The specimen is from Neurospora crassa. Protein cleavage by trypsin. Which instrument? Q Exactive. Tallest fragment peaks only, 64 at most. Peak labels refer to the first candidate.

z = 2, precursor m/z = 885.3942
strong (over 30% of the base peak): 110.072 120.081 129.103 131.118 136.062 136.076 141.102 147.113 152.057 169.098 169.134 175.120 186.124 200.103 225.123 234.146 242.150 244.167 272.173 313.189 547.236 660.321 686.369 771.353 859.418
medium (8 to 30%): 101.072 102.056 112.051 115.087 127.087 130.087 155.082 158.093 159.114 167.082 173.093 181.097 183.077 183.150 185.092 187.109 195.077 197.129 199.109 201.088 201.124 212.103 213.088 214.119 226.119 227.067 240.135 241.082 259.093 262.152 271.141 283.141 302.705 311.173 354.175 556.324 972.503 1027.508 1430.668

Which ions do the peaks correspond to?
101.07 Imm-Q, 102.06 Imm-E, 129.10 y1-H2O+, 130.09 y1-NH3+, 147.11 y1+, 225.12 b2-NH3+, 234.15 y2+, 242.15 b2+, 313.19 b3+, 547.24 y5-H3PO4+, 660.32 y6-H3PO4+, 859.42 y8-H3PO4+, 972.50 y9-H3PO4+, 1430.67 y13-H3PO4+

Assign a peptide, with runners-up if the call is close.
1. LQAEEELAQLS[+79.9663]EDSK (confidence 99%)

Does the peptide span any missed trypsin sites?
Missed cleavages: none.

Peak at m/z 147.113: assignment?
For m/z 147.113, the assignment is y1+: the last residue (K), charge 1+.

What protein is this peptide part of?
Zinc finger PHD-type domain-containing protein (NCU09388, Q7SCV6), residues 383 to 397.

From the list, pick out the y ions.
y1 and y2.